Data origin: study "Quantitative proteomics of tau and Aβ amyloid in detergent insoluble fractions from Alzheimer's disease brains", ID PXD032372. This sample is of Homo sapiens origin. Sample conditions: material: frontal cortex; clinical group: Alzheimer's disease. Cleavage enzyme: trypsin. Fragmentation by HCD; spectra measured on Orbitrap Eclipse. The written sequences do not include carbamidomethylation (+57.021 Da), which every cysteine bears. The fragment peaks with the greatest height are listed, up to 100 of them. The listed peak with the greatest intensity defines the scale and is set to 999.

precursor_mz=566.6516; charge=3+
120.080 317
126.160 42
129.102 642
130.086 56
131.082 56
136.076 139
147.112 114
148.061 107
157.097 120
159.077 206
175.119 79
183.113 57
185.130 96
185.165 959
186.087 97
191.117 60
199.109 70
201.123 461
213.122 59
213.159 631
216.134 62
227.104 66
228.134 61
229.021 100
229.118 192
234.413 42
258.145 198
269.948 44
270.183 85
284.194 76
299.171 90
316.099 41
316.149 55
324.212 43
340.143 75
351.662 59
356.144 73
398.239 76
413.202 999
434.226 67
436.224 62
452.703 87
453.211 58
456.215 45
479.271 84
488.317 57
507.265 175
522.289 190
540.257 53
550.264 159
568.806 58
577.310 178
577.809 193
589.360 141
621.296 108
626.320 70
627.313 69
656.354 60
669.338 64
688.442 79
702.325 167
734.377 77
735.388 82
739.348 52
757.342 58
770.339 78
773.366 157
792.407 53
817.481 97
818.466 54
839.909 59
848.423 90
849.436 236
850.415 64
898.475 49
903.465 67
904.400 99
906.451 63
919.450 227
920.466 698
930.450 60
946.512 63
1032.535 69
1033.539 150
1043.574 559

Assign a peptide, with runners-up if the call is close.
TGVIGVQPEEVTAAAKK, 99%

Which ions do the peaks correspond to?
129.102,y1-H2O
1043.574,y10
159.077,b2
258.145,b3
577.809,y11-NH3 2+
522.289,y10 2+
577.310,y11-H2O 2+
589.360,y6
147.112,y1
817.481,y8
688.442,y7
946.512,y9
488.317,y5
130.086,y1-NH3
131.082,a2
Probable second peptide in the scan: VLANLAHPPAE/2 at m/z 566.31, with y1 148.061, b2 213.159, b3 284.194, y3 316.149, b4 398.239, y4 413.202, y5 550.264, y6 621.296, y7 734.377, y8 848.423